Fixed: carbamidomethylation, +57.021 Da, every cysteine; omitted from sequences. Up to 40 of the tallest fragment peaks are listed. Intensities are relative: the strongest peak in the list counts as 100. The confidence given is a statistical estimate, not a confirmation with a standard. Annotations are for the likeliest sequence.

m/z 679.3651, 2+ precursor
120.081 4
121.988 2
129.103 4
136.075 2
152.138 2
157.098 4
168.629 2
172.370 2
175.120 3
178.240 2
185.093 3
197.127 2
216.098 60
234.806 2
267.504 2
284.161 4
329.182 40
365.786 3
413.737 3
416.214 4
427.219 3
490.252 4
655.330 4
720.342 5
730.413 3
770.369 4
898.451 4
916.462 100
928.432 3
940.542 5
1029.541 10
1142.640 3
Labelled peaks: 490.252 [y4], 720.342 [y6 +TE], 916.462 [y8 +PV], 1029.541 [y9 +L], 1142.640 [y10 +L], 216.098 [b2 +TN], 329.182 [b3 +L], 129.103 [y1-H2O], 898.451 [y8-H2O], 197.127 [internal PV], 427.219 [internal PVTE], 655.330 [internal PVTELD]
ID: TNLLPVTELDDK
Confidence in the match: fairly confident, 90%
Alternatives: n/a
Mods: none
Elemental formula: C59H100N14O22
Intensity explained: 80%
Backbone bonds with an ion: 5 of 11
Protein: SFRICE_025705 (SFRICE_025705, A0A2H1VKA0)
Residues: 115-126
Taxon: Spodoptera frugiperda
Measured neutral mass: 1356.716 Da
Residues the ladder does not order: T1-N2, P5-V6, T7-E8, L9-K12

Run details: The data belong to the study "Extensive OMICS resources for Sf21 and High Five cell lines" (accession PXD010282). Species in the dataset: Spodoptera frugiperda and Trichoplusia ni. Experimental condition: strain: High Five; material: cells; extract: tryptic peptides, high pH reversed-phase prefractionated; method: MaxQuant Andromeda peak list, HCD FTMS. Enzyme: trypsin. These are deconvoluted peaks, so an ion of higher charge, the precursor included, can appear at its 1+ m/z.